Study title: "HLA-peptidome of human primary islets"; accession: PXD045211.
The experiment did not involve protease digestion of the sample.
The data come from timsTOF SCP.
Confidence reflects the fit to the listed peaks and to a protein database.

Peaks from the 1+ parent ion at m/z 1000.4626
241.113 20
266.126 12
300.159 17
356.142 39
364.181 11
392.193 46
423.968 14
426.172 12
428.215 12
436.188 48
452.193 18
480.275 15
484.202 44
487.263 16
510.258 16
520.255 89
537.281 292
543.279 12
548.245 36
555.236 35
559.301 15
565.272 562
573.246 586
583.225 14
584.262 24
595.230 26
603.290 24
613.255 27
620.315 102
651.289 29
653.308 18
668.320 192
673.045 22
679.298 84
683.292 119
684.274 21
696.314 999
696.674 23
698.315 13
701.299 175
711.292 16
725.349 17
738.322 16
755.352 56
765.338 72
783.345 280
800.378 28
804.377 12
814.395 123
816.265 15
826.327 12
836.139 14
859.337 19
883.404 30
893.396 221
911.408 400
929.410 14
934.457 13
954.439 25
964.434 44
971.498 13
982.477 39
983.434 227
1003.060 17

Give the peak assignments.
m/z 696.314: b6
m/z 573.246: y5
m/z 565.272: b5
m/z 911.408: b8
m/z 537.281: a5
m/z 783.345: b7
m/z 983.434: parent-NH3
m/z 893.396: b8-H2O
m/z 668.320: a6
m/z 701.299: y6
m/z 814.395: y7
m/z 683.292: y6-H2O
m/z 679.298: b6-NH3
m/z 765.338: b7-H2O
m/z 755.352: a7
m/z 436.188: y4
m/z 484.202: int QHMS
m/z 356.142: int HMS
m/z 548.245: b5-NH3
m/z 555.236: y5-H2O
m/z 883.404: a8
m/z 684.274: y6-NH3
m/z 300.159: b3
m/z 510.258: int IQHM
m/z 266.126: int QH
m/z 428.215: b4

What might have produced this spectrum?
GEIQHMSQA (confident)

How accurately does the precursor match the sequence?
Taking 1000.4517 as the calculated m/z, the error equals +10.9 ppm.

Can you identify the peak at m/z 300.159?
The peak at m/z 300.159 comes from b3, that is, the first 3 residues (GEI), charge 1+.